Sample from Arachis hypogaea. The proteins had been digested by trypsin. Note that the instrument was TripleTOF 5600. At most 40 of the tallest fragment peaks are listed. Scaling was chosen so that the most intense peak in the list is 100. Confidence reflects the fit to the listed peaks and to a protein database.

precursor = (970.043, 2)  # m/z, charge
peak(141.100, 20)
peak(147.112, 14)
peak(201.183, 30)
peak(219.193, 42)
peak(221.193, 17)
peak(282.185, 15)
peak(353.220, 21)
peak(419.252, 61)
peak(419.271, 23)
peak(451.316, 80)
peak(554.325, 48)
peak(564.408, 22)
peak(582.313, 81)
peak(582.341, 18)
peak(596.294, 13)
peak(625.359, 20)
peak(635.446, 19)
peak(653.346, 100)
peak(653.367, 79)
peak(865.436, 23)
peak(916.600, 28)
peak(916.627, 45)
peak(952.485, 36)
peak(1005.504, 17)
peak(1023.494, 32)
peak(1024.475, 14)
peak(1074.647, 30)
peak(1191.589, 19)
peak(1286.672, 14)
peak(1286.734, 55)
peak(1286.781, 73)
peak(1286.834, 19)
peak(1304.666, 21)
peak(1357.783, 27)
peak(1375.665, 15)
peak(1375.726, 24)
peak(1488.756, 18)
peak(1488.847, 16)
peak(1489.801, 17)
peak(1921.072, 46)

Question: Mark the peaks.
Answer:
451.316: y1
564.408: y2
635.446: y3
916.600: y6
1286.781: y10
1357.783: y11
419.252: b1
582.313: b2
653.346: b3
865.436: b5
952.485: b6
1023.494: b7
1191.589: b9
1304.666: b10
1375.726: b11
1005.504: b7-H2O
1286.672: b10-H2O
554.325: a2
625.359: a3

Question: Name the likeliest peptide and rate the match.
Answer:
  (itraq8)-NYAPDSAPALAIK(itraq8): 0.99

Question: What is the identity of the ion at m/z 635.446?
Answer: The peak at m/z 635.446 is assigned to y3, which represents the last 3 residues (AIK), charge 1+.

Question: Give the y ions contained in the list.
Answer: y1, y2, y3, y6, y10 and y11.